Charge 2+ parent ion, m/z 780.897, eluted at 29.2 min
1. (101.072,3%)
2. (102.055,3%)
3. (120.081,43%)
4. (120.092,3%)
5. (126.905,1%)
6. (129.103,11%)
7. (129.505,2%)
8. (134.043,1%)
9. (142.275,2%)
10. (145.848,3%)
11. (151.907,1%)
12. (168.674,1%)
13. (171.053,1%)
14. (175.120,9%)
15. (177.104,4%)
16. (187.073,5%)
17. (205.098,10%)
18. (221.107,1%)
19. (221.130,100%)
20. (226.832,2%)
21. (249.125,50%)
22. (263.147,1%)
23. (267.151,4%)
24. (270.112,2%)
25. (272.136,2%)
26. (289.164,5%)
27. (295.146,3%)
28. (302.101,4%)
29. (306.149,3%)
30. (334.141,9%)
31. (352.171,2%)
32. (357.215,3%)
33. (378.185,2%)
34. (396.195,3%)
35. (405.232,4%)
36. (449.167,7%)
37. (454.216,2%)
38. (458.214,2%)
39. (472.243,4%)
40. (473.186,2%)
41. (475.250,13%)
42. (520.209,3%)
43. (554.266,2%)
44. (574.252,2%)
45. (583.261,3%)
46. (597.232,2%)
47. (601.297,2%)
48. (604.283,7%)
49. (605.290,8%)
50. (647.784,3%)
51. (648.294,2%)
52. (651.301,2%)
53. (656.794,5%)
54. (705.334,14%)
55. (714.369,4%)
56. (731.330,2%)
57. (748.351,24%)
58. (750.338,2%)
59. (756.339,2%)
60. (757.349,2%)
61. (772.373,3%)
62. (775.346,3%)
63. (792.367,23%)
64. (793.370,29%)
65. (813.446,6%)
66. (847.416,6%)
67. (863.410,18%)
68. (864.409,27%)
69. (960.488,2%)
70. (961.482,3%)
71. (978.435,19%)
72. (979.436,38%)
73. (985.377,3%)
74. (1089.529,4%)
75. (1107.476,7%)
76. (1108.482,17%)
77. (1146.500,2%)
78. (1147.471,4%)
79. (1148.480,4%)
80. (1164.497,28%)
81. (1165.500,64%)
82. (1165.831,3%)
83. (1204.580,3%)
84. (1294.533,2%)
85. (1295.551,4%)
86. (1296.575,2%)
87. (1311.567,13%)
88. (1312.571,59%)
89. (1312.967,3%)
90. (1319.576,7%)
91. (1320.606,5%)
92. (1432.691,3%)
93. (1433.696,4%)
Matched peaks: y6 = 748.351; y1 = 175.120; y7 = 847.416; b7 = 813.446; y12 isotope = 1433.696; b4 = 472.243; b6 = 714.369; y3 = 405.232; y9 = 1089.529; imm(E) = 102.055; p-17^2+ = 772.373; y12 = 1432.691; b3 = 357.215; y10 = 1204.580; y8 = 960.488; y6-17 = 731.330; y5 = 651.301; b5 = 601.297
Leading candidate: KLDDELVPMDMVR, 0.90
Modifications: none
Explained intensity: 10%
Bonds covered: 9 of 12
Stretches of unproven order: L2-D3, M9-D10, M11-V12
Apparently also in the isolation window: TFFGEDASTEWNR [z=2] - b2 = 249.125; y2 = 289.164; b3 = 396.195; y4 = 604.283; y5 = 705.334; y6 = 792.367; y7 = 863.410; y8 = 978.435; y9 = 1107.476; y10 = 1164.497; y11 = 1311.567

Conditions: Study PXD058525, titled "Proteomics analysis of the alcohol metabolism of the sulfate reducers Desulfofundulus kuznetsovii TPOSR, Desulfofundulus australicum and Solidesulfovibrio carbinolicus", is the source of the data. Sample conditions: material: cells; genotype: wild type; treatment: electron donor: ethanol; dose: 20 mM; medium: sulfate basal medium with cobalt and vitamin B12; time: mid-exponential phase. Digestion of the proteins employed trypsin. Fragmentation by HCD; spectra measured on Orbitrap Exploris 480.